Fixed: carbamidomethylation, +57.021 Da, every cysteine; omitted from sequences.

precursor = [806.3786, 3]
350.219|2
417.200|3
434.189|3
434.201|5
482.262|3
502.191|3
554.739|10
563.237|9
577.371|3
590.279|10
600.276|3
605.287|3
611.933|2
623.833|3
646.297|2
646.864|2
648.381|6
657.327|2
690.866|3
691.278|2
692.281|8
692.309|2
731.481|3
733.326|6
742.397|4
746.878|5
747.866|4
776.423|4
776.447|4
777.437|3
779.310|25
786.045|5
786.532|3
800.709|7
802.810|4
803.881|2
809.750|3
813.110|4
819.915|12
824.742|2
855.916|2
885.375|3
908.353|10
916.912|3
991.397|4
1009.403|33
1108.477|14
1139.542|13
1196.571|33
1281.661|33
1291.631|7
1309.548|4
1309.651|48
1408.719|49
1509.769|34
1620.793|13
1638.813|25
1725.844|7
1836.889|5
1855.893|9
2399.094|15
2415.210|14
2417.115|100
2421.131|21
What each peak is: {"2417.115": "precursor", "1408.719": "b13", "1309.651": "b12", "1509.769": "b14", "1009.403": "y9", "1196.571": "b11", "1281.661": "a12", "1638.813": "b15", "779.310": "y7", "1108.477": "y10", "1620.793": "b15-H2O", "1139.542": "b10", "819.915": "b15²⁺", "590.279": "b11-NH3²⁺", "908.353": "y8", "554.739": "y10²⁺", "563.237": "y5", "692.281": "y6", "800.709": "precursor-NH3³⁺", "1725.844": "b16", "1291.631": "b12-H2O", "648.381": "b6", "434.201": "y4", "746.878": "b14-NH3²⁺", "1836.889": "b17-H2O", "776.447": "b7", "991.397": "y9-H2O", "885.375": "y16²⁺", "417.200": "VTES internal", "350.219": "b3"}
Rank 1: LVHNALQSM[Oxidation]EGIVTESEEGDSR (0.99)
Modifications: oxidation on M9
Formula: C98H161N29O40S
Calculated mass: 2416.1176 Da
Precursor error: -1.5 ppm
Matched intensity: 78%
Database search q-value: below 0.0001
Organism: Akkermansia muciniphila
Precursor neutral mass: 2416.114 Da

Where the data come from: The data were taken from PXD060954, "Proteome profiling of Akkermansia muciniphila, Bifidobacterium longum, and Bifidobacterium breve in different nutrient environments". Derived from Akkermansia muciniphila ATCC BAA-835. Conditions of this sample: strain: ATCC BAA-835; treatment: monoculture; medium: BHI base medium; material: cell pellet; time: 24 h. Cleaved with trypsin. The instrument was timsTOF Pro.